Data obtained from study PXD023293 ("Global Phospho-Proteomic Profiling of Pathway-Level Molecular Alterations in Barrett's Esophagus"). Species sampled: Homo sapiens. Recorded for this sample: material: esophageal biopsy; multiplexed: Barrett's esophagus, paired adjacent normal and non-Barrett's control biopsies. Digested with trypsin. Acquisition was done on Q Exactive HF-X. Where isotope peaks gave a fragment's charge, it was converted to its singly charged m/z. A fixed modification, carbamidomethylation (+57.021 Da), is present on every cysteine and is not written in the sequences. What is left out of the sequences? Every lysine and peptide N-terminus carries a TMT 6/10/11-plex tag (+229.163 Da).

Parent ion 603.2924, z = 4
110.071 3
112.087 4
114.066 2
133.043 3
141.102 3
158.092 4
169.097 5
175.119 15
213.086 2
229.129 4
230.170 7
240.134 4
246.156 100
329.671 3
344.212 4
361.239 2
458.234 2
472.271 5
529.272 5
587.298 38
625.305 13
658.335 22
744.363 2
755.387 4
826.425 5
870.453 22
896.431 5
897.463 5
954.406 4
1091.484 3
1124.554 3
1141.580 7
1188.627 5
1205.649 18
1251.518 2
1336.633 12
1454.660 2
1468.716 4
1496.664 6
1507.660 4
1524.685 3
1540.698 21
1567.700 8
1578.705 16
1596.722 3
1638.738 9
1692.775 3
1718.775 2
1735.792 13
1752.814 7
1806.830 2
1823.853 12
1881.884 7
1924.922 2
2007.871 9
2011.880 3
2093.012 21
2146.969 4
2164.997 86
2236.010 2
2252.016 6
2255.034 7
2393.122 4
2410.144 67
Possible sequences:
  NQDAPAACPDRDQGRAPDAR, probability 99%
Modified residues: only the fixed ones
Formula: C93[13C]4H157N34[15N]O35S
Monoisotopic mass: 2409.1407 Da
Mass error: -0.1 ppm
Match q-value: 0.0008
Protein match: Beta/gamma crystallin domain-containing protein 2 (CRYBG2, Q8N1P7)
Protein positions: 305-324
Observed mass: 2409.140 Da
Stretches of unproven order: C8-D10, R11-D12, Q13-G14, P17-D18
Marked peaks: 246.156 -> y2+, 2164.997 -> b18+, 2410.144 -> precursor+, 587.298 -> b3+, 658.335 -> b4+, 870.453 -> y8+, 1540.698 -> b12+, 175.119 -> y1+, 1735.792 -> y16-NH3+, 1336.633 -> y12-NH3+, 1823.853 -> y17+, 1638.738 -> y15-NH3+, 1567.700 -> y14-NH3+, 1141.580 -> y10+, 1752.814 -> y16+, 230.170 -> cleaved tag, 1881.884 -> b15+, 1496.664 -> y13-NH3+, 472.271 -> b2+, 529.272 -> y5+, 169.097 -> AP internal, 826.425 -> b6+, 897.463 -> b7+, 229.129 -> y6+++, 158.092 -> y1-NH3+, 344.212 -> b1+, 755.387 -> b5+, 2146.969 -> b18-H2O+, 112.087 -> imm. R-NH3, 240.134 -> APA internal, 1124.554 -> y10-NH3+, 141.102 -> AP-CO internal, 133.043 -> imm. C(cam), 458.234 -> y4+, 213.086 -> PD internal, 1806.830 -> y17-NH3+